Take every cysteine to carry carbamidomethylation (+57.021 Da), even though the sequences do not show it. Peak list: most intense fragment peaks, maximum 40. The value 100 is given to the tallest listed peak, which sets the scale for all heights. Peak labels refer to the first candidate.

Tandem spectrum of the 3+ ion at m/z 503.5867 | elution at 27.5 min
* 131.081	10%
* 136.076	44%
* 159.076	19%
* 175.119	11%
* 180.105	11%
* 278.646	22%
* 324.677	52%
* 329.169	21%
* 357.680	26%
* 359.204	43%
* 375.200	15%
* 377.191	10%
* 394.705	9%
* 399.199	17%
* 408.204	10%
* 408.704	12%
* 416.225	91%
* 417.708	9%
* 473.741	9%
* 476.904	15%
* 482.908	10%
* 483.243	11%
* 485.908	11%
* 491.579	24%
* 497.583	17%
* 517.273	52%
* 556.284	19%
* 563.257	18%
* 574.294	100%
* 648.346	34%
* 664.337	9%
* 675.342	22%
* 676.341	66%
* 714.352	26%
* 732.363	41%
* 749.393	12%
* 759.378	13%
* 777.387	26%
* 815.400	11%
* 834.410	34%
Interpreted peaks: 175.12 [y(1)] | 359.20 [y(3)] | 180.11 [y(3)++] | 416.23 [y(4)] | 517.27 [y(5)] | 574.29 [y(6)] | 675.34 [y(7)] | 732.36 [y(8)] | 377.19 [b(3)] | 563.26 [b(5)] | 676.34 [b(6)] | 777.39 [b(7)] | 834.41 [b(8)] | 417.71 [b(8)++] | 399.20 [y(4)-NH3] | 556.28 [y(6)-H2O] | 278.65 [y(6)-H2O++] | 329.17 [y(7)-H2O++] | 714.35 [y(8)-H2O] | 357.68 [y(8)-H2O++] | 815.40 [y(9)-H2O] | 408.20 [y(9)-H2O++] | 664.34 [y(14)-H2O++] | 759.38 [b(7)-H2O] | 408.70 [b(8)-H2O++] | 648.35 [a(6)] | 749.39 [a(7)] | 497.58 [precursor-H2O+++] | 131.08 [int. TG-CO] | 159.08 [int. TG] | 136.08 [immonium Y]
Best candidate: YGREGLTGTGTGPSR
Confidence: confident
Monoisotopic mass: 1507.7379 Da | Precursor mass error: +0.2 ppm | Matched intensity: 85% | Species: Homo sapiens | Precursor neutral mass: 1507.738 Da

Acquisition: The sample was obtained from Homo sapiens. The protein sample was treated with trypsin for digestion. Tandem mass spectra were obtained by HCD.